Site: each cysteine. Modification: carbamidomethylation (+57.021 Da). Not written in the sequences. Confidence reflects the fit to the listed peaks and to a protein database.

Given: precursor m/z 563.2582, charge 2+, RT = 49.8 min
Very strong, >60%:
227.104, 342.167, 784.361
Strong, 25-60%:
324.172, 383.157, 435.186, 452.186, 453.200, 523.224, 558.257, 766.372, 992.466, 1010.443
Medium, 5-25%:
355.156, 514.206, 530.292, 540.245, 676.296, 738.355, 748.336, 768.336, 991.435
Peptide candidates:
1) QAAESAPEPEP: high
Mods: none | Elemental formula: C47H72N12O20 | Neutral mass: 1124.502 Da | Order not shown by the fragments: Q1-A6, P7-E8, P9-E10
Fragment assignments:
ion	m/z
y2-H2O	227.104
y3	342.167
b4-NH3	383.157
y4-H2O	453.200
b6-H2O	540.245
b6	558.257
b8	784.361
b10	1010.443

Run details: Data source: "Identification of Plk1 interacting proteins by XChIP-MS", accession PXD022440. Taxon: Xenopus laevis. Sample details: material: chromatin immunoprecipitate from sperm nuclei replicated in egg extract; extract: formaldehyde cross-linked chromatin immunoprecipitation, in-gel tryptic digest. The digesting enzyme was trypsin. Instrument used: TripleTOF 4600.